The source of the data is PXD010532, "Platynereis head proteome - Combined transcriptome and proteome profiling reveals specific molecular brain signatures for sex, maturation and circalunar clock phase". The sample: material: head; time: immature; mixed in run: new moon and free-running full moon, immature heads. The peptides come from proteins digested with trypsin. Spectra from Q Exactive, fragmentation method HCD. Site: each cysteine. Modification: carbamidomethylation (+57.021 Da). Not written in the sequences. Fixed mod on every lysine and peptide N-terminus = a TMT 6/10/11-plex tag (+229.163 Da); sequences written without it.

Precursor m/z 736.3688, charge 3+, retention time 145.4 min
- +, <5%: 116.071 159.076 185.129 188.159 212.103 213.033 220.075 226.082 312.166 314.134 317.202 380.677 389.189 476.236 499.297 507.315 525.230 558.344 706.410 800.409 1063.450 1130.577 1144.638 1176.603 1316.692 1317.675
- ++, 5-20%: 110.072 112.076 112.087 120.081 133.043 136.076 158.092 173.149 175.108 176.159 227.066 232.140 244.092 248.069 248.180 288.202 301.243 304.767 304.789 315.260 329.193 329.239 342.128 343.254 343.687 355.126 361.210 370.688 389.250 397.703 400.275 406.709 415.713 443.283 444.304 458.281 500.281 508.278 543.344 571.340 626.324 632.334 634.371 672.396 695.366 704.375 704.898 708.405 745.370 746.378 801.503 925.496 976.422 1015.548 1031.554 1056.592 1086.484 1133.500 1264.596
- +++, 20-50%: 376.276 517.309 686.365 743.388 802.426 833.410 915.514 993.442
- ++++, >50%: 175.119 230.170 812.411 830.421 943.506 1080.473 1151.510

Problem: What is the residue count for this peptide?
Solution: It has 18 residues.

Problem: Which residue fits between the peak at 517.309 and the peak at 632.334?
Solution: The spacing comes out at 115.025. That corresponds to aspartate (D), residue mass 115.027.

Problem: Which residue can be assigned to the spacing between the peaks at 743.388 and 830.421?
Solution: Here the gap is 87.033, a match for serine (S) with its residue mass of 87.032.

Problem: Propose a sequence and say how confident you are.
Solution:
#1 VNQDGSLLASCSNDQTLR [confident]

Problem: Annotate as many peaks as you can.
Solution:
112.087 imm R-NH3
133.043 imm C(cam)
158.092 y1-NH3+
159.076 AS internal
175.119 y1+
185.129 LA internal
220.075 SC-CO internal
230.170 intact tag
244.092 QD internal
248.069 SC internal
288.202 y2+
301.243 a1+
329.239 b1+
389.250 y3+
443.283 b2+
499.297 y4-H2O+
500.281 y4-NH3+
517.309 y4+
543.344 a3+
571.340 b3+
632.334 y5+
686.365 b4+
743.388 b5+
746.378 y6+
802.426 a6+
812.411 b6-H2O+
830.421 b6+
833.410 y7+
915.514 a7+
925.496 b7-H2O+
943.506 b7+
976.422 y8-NH3+
993.442 y8+
1056.592 b8+
1063.450 y9-NH3+
1080.473 y9+
1133.500 y10-H2O+
1151.510 y10+
1264.596 y11+

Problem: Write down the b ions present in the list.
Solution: b1, b2, b3, b4, b5, b6, b7 and b8.